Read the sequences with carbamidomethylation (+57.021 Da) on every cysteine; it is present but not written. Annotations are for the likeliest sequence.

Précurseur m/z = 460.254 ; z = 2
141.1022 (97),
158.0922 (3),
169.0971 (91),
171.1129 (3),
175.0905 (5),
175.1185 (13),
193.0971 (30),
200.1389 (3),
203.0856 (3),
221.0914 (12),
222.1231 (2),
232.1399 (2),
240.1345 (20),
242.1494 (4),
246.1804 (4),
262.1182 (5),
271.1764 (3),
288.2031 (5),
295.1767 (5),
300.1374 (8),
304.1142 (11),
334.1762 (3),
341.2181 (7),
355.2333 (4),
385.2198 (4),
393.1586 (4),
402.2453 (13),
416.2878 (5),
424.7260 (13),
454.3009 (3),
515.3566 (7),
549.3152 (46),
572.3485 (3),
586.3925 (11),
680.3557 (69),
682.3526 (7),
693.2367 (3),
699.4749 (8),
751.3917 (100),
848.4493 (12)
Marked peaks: 175.1185 (y1), 288.2031 (y2), 402.2453 (y3), 242.1494 (b2), 158.0922 (y1-NH3), 271.1764 (y2-NH3), 385.2198 (y3-NH3)
Best match: QLFENLR
How sure: 55%
Precursor neutral mass: 918.493 Da

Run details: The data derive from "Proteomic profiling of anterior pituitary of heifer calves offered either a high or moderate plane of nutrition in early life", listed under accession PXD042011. The sample was taken from Bos taurus. The sample: material: anterior pituitary; time: 21 weeks of age. The peptides come from proteins digested with trypsin. For these measurements the instrument was Q Exactive HF and fragmentation was done by HCD.